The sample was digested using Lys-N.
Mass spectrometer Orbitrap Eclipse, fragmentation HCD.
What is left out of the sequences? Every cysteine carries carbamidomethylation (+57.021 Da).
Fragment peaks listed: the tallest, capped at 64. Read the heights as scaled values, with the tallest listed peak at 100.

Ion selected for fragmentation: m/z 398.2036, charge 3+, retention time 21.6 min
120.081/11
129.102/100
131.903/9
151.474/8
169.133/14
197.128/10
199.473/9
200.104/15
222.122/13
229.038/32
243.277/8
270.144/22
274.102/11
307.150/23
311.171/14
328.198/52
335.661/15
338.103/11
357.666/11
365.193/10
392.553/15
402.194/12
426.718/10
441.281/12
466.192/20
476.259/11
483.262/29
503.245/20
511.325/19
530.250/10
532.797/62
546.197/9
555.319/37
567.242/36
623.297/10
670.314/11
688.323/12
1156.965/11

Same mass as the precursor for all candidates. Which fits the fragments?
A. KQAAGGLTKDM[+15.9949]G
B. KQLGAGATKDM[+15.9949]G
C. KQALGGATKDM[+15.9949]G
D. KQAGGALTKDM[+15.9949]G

Answer: C
The number of matched b and y ions is 4 for A, 4 for B, 6 for C and 4 for D.

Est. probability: 0.99
Peak annotations: b2-H2O++ = 120.08 | y3-CH4SO = 274.10 | b3-NH3 = 311.17 | b3 = 328.20 | y3 = 338.10 | b4 = 441.28 | y4 = 466.19 | y5-CH4SO = 503.25 | b6 = 555.32 | y5 = 567.24 | y8-CH4SO = 688.32